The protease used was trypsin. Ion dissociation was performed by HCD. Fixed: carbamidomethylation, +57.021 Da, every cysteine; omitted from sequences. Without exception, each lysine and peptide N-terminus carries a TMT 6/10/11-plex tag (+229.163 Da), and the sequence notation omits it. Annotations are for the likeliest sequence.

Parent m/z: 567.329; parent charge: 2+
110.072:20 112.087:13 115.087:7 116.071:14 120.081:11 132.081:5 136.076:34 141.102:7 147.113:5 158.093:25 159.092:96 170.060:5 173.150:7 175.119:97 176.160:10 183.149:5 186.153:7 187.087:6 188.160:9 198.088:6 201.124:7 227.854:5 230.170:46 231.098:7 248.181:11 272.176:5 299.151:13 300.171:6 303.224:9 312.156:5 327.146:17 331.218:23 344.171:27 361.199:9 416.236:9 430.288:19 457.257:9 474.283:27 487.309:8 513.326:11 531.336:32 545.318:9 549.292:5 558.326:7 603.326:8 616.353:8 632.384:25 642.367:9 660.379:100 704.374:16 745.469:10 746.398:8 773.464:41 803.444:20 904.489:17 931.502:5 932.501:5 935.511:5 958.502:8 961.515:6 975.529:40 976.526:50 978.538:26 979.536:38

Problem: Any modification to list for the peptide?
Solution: Yes. To report: deamidation on Q4.

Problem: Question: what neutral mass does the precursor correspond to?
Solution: In daltons, 1132.643, from (m/z − 1.00728) × 2.

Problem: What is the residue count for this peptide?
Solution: Number of residues: 7.

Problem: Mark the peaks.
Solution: 175.12 y1 +R; 361.20 y2 +W; 474.28 y3 +L; 603.33 y4 +Q[Deamidated]; 704.37 y5 +T; 803.44 y6 +V; 331.22 b1 +T; 430.29 b2 +V; 531.34 b3 +T; 660.38 b4 +Q[Deamidated]; 773.46 b5 +L; 158.09 y1-NH3; 344.17 y2-NH3; 457.26 y3-NH3; 513.33 b3-H2O; 642.37 b4-H2O; 303.22 a1; 632.38 a4; 745.47 a5; 558.33 precursor-H2O 2+; 201.12 VT internal; 231.10 TQ[Deamidated] internal; 272.18 LW-CO internal; 300.17 LW internal; 112.09 imm R-NH3; 159.09 imm W; 230.17 intact tag

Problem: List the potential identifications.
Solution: TVTQ[Deamidated]LWR
Assignment confidence: 99%
Also possible: none

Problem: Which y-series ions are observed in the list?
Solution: y1, y2, y3, y4, y5 and y6.

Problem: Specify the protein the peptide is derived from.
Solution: Probable methylmalonate-semialdehyde/malonate-semialdehyde dehydrogenase [acylating], mitochondrial (CG17896, Q7KW39), residues 497 to 503; number of other genes with the same peptide: 2.

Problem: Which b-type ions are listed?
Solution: b1, b2, b3, b4 and b5.